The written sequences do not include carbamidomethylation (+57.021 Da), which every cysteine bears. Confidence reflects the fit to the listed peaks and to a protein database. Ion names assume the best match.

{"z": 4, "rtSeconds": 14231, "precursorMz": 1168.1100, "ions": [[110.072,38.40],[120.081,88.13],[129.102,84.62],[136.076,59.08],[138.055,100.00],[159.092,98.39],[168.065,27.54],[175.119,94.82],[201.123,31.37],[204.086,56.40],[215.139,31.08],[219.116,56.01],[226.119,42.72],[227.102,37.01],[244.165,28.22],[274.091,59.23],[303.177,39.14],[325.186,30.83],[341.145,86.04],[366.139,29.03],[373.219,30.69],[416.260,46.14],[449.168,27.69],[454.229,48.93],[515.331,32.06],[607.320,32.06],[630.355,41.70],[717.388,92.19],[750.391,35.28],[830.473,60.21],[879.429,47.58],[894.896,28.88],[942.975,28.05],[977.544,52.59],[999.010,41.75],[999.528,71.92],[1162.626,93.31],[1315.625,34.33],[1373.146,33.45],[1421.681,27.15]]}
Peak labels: 110.07 (Imm-H) | 120.08 (Imm-F) | 136.08 (Imm-Y) | 159.09 (Imm-W) | 175.12 (y1) | 201.12 (int TV) | 227.10 (int PE) | 303.18 (y2) | 341.15 (int PEN) | 416.26 (y3) | 454.23 (int DQLP) | 515.33 (y4) | 630.36 (y5) | 717.39 (y6) | 830.47 (y7) | 942.98 (b16++) | 977.54 (y8) | 999.53 (b17++) | 1162.63 (y10)
Leading candidate: KTVYDQLN[Deamidated]HILISDDQLPENIILVNTSDWQGQFLSDVLQR [long shot]; KTVYDQLNHILISDDQLPENIILVNTSDWQGQFLSDVLQR with an M+1 precursor [long shot]; KTVYDQ[Deamidated]LNHILISDDQLPENIILVNTSDWQGQFLSDVLQR [long shot]

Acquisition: Sample from Homo sapiens. The sample: material: primary fibroblasts; treatment: untreated control; extract: cytoplasmic fraction; method: LC-MS/MS data-dependent, Q Exactive, label-free. The sample was digested using trypsin. Fragment ions were generated by HCD.